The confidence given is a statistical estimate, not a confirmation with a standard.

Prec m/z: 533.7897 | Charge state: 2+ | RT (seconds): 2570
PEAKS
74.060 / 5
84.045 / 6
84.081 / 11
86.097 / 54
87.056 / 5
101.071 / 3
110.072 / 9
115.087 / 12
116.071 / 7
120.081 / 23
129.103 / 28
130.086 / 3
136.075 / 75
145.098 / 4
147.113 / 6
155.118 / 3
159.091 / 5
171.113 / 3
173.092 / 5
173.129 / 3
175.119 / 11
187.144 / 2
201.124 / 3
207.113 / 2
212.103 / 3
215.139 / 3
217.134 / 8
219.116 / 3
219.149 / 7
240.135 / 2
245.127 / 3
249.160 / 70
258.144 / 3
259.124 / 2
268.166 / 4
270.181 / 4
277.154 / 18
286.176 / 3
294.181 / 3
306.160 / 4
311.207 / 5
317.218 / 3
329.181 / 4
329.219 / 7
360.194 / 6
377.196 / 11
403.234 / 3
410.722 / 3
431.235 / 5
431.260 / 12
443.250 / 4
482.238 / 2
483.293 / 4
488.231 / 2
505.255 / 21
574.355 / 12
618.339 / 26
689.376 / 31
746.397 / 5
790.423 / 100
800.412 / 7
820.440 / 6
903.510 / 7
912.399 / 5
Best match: YLTALQAMR
Probability: 0.99
Modifications: none
Calculated mass: 1065.5641 Da
Intensity explained: 66%
Bonds covered: 8 of 8
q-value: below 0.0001
Taxon: Sordaria macrospora
Labelled peaks: immonium T (74.060), immonium Q-NH3 (84.045), immonium L/I (86.097), immonium Q (101.071), immonium Y (136.075), TA-CO internal (145.098), TA internal (173.092), y1+ (175.119), LT-CO internal (187.144), LT internal (215.139), a2+ (249.160), LTA-H2O internal (268.166), b2+ (277.154), LTA internal (286.176), y2+ (306.160), b3-H2O+ (360.194), y3+ (377.196), y8-H2O++ (443.250), y4-NH3+ (488.231), y4+ (505.255), y5+ (618.339), y6+ (689.376), y7+ (790.423), y8+ (903.510)

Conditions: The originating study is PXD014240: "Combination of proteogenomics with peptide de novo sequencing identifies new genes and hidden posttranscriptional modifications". The sample was sourced from Sordaria macrospora. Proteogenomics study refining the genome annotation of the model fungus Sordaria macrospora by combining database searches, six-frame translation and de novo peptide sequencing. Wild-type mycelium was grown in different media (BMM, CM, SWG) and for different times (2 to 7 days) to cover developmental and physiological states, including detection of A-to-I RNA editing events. Conditions of this sample: strain: R19027 (wild type); genotype: wild type; genome: PRJNA391581; material: mycelium; time: 7 days; medium: BMM liquid medium; method: trypsin digestion, pH 8. Peptides were produced with trypsin as the protease.